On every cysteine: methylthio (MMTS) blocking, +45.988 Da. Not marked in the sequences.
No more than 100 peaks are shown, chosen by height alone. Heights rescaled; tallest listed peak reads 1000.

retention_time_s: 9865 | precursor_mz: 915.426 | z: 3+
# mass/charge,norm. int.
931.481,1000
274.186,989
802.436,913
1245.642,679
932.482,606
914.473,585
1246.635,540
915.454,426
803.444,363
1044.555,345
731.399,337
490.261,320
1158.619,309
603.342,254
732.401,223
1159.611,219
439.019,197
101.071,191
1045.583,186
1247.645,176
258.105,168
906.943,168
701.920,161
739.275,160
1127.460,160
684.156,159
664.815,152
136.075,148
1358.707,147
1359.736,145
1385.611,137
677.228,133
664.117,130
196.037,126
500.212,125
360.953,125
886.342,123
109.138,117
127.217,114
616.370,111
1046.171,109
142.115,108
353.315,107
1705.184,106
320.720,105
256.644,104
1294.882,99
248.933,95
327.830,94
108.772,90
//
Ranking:
#1 YCGQLQM(+15.99)IQEQ(+0.98)ISNLEAQITDVR with an M+1 precursor (tentative)
#2 YCGQLQM(+15.99)IQ(+0.98)EQISNLEAQITDVR with an M+1 precursor (doubtful)
Neutral mass: 2743.256 Da (M+1 peak)
Fragment assignments for the first candidate: immonium Q = 101.071, immonium Y = 136.075, QE internal = 258.105, y2 = 274.186, y4 = 490.261, y5 = 603.342, y6 = 731.399, y6 13C = 732.401, b6 = 739.275, y7 = 802.436, y7 13C = 803.444, y8 = 931.481, y8 13C = 932.482, y9 = 1044.555, b9 = 1127.460, y10 = 1158.619, y11 = 1245.642, y11 13C = 1246.635, y11 13C2 = 1247.645, y12 = 1358.707

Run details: The biological source of the sample is Arabidopsis thaliana. Sample conditions: treatment: sulfur sufficient. Digestion of the proteins employed trypsin. MS/MS on LTQ Orbitrap Velos, fragmentation by HCD.